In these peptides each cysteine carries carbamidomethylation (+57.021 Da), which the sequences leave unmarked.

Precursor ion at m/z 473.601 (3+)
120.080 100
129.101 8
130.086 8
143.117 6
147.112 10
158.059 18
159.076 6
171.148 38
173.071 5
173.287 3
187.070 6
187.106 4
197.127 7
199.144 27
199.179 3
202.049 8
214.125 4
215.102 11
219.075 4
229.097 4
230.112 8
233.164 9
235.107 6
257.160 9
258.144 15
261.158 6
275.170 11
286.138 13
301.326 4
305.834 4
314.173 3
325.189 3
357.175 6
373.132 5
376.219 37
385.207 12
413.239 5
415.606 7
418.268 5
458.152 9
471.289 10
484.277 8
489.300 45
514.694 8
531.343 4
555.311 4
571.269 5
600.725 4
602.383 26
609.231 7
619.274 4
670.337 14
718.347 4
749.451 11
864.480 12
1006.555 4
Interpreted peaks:
120.080 → F immonium
129.101 → y1-18
130.086 → y1-17
147.112 → y1
159.076 → int(DA-28)
171.148 → a2
187.070 → int(DA)
187.106 → int(VD-28)
199.144 → b2
215.102 → int(VD)
230.112 → int(TQ)
233.164 → int(FL-28)
257.160 → y2-18
258.144 → y2-17
261.158 → int(FL)
275.170 → y2
286.138 → int(VDA)
357.175 → int(VDAA)
373.132 → int(DAAD)
376.219 → y3
385.207 → int(VVDA)
413.239 → b4
471.289 → y4-18
484.277 → b5
489.300 → y4
555.311 → b6
602.383 → y5
670.337 → b7
749.451 → y6
864.480 → y7
1006.555 → y9
Sequence: VVVDAADFLLTQK (99%)
Modifications: none
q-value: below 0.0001
Organism: Caenorhabditis elegans
Precursor neutral mass: 1417.781 Da

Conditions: The sample material stems from Caenorhabditis elegans. For digestion, trypsin was used. Spectra were acquired by HCD fragmentation; the instrument was Orbitrap Exploris 480.